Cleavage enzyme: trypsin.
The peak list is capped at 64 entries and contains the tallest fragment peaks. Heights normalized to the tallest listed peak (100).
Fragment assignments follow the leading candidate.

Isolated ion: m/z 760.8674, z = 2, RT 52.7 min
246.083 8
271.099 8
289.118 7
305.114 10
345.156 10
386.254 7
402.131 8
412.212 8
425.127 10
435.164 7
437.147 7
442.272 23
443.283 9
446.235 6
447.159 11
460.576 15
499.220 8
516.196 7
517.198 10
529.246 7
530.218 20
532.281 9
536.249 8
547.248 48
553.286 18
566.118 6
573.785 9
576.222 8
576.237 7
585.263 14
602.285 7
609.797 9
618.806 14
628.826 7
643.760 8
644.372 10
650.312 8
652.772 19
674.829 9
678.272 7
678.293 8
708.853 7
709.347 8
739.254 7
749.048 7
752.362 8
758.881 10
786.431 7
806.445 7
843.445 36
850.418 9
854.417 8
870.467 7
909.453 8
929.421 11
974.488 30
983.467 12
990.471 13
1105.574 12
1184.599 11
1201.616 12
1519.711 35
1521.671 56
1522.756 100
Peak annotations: 442.272 -> y4 | 786.431 -> y7 +MNV | 843.445 -> y8 +G | 974.488 -> y9 +M | 1201.616 -> y11 +NL | 674.829 -> y12²⁺ +M[Oxidation] | 547.248 -> b5 | 678.293 -> b6 +M | 1184.599 -> y11-NH3 | 529.246 -> b5-H2O | 752.362 -> precursor-NH3²⁺ | 345.156 -> MNV internal
ID: TAM[Oxidation]NLMGMNVGPLR
P(correct): 90%
Error: -7.0 ppm
Intensity explained: 24%
Backbone bonds with an ion: 6 of 13
Order not shown by the fragments: T1-A2, N4-L5, M8-V10, G11-R14